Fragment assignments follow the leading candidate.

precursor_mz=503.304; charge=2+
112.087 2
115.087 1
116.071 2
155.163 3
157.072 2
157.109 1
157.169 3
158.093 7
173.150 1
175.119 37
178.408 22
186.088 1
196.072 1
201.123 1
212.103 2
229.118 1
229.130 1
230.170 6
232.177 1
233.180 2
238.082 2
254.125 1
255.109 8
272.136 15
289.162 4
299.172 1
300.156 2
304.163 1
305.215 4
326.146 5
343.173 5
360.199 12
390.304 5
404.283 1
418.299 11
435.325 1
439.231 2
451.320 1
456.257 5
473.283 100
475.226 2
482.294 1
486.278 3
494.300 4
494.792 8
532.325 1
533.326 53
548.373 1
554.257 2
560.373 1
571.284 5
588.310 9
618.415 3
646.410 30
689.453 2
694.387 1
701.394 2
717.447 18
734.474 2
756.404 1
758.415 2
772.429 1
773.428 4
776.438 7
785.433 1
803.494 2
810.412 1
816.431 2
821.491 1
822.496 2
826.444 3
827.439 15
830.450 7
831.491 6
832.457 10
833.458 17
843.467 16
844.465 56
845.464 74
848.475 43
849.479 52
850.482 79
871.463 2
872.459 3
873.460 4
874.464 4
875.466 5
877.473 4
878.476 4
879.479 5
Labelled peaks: y1 (175.119), y3 (289.162), y4 (360.199), y5 (473.283), y6 (588.310), b1 (418.299), b2 (533.326), b3 (646.410), b4 (717.447), b6 (831.491), y1-H2O (157.109), y1-NH3 (158.093), y3-NH3 (272.136), y4-NH3 (343.173), y5-NH3 (456.257), y6-NH3 (571.284), a1 (390.304), a3 (618.415), a4 (689.453), a6 (803.494), precursor-H2O++ (494.300), precursor-NH3++ (494.792), int. AGG (186.088), int. IAGG (299.172), int. DIA (300.156), immonium R-NH3 (112.087), cleaved tag (305.215)
Candidate peptides:
1. [TMTpro]-IDIAGGR (60%)
Neutral mass: 1004.593 Da

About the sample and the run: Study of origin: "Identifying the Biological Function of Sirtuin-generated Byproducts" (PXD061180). The sample material stems from Homo sapiens. Sample details: strain: HCT116; material: cell lysate; extract: soluble fraction after 48-58 °C heat gradient; multiplexed treatments: water control, O-acetyl-ADP-ribose, ADP-ribose, nicotinamide, NAD, AMP (1 mM each). Peptides were generated by digestion with trypsin. MS instrument: Orbitrap Fusion Lumos | fragmentation: HCD.